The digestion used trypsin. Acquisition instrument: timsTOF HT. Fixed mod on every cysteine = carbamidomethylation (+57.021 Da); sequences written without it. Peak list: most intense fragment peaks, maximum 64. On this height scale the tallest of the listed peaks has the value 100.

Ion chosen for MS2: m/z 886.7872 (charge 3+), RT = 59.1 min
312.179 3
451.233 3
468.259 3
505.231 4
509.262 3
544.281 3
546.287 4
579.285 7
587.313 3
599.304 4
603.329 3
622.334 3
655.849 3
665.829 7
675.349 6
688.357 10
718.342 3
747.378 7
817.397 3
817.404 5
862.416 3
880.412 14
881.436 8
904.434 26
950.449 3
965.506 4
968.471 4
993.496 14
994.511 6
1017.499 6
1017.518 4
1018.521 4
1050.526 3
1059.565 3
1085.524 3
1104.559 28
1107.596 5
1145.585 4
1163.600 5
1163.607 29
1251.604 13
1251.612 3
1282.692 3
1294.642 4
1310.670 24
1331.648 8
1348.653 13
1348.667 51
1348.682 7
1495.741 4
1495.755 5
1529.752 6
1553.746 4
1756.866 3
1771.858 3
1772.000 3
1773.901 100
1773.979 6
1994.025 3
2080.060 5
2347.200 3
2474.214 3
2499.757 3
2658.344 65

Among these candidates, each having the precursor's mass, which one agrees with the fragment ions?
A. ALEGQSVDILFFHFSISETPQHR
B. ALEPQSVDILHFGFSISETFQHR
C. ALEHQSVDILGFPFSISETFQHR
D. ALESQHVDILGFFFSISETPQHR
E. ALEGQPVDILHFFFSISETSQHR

C, that is, ALEHQSVDILGFPFSISETFQHR. Compare the matched b and y ions: 3 for A, 11 for B, 21 for C, 10 for D and 4 for E.

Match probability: 0.98
Peak identities: 312.179 is y2; 451.233 is b4; 509.262 is y8^2; 579.285 is b5; 587.313 is y4; 655.849 is b12^2; 665.829 is y11-18^2; 688.357 is y5; 747.378 is b7-18; 817.397 is y6; 862.416 is b8-18; 880.412 is b8; 904.434 is y7; 965.506 is a9; 993.496 is b9; 1017.518 is y8; 1018.521 is y8 M+1; 1104.559 is y9; 1145.585 is b11-18; 1163.607 is b11; 1251.612 is y10; 1282.692 is a12; 1310.670 is b12; 1331.648 is y11-17; 1348.667 is y11; 1495.741 is y12; 2080.060 is y18; 2347.200 is b21; 2474.214 is y21; 2658.344 is precursor